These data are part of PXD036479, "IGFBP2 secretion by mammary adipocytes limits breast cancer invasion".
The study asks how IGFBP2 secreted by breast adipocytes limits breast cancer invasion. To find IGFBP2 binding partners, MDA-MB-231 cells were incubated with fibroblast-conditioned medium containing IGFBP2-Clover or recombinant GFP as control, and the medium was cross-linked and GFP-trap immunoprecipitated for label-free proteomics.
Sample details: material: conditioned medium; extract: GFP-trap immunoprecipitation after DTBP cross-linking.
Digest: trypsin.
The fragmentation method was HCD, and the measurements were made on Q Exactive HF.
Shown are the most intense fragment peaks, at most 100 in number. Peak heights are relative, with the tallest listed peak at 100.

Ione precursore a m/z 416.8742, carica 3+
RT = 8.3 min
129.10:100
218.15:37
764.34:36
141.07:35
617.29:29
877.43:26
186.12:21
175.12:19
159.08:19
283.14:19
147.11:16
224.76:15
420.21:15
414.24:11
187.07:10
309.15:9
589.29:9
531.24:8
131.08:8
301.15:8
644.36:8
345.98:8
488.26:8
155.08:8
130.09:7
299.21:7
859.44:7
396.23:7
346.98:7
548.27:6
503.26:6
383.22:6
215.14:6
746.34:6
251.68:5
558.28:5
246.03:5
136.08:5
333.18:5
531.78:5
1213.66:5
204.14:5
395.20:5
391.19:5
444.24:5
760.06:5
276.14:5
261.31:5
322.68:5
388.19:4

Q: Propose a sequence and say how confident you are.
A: ADGKISEQSDAK [99%]

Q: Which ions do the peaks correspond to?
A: 147.11 = y1, 218.15 = y2, 333.18 = y3, 420.21 = y4, 548.27 = y5, 764.34 = y7, 877.43 = y8, 531.78 = y10^2, 589.29 = y11^2, 187.07 = b2, 129.10 = y1-H2O, 130.09 = y1-NH3, 531.24 = y5-NH3, 746.34 = y7-H2O, 159.08 = a2, 299.21 = GKI internal, 301.15 = DGK internal, 414.24 = DGKI internal

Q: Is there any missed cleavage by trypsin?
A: Missed cleavage count: 1; located after K4.

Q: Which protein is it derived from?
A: ATP synthase F(1) complex subunit alpha, mitochondrial (ATP5F1A, P25705), residues 528 to 539.

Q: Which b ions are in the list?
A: b2.